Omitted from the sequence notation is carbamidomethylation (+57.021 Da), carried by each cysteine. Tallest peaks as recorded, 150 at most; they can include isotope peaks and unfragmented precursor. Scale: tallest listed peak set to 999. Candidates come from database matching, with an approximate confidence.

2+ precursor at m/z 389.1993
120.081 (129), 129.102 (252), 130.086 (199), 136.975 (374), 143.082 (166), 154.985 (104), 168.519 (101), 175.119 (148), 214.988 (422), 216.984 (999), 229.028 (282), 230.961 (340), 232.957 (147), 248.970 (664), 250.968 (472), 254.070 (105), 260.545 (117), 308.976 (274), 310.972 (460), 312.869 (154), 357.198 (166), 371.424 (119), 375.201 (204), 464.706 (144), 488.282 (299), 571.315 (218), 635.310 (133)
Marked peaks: 175.119 y1 +R; 375.201 y3 +AE; 488.282 y4 +L; 635.310 y5 +M[+15.9949]; 143.082 b2 +AA; 357.198 prec-CH4SO 2+
Ranking:
1. AAM[+15.9949]LAER [highly likely, 90%]
Molecular formula: C31H56N10O11S | Theoretical neutral mass: 776.3851 Da | Mass error: -1.3 ppm | Bonds covered: 4 of 6 | Protein: Dynamin-3 (DNM3, Q9UQ16) | Species: Homo sapiens | Observed mass: 776.384 Da | Residues whose order the peaks leave open: A5-E6

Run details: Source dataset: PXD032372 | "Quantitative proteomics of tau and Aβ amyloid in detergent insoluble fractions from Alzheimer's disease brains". Sample from Homo sapiens. The sample was digested using trypsin. Instrument: Orbitrap Eclipse (fragmentation by HCD).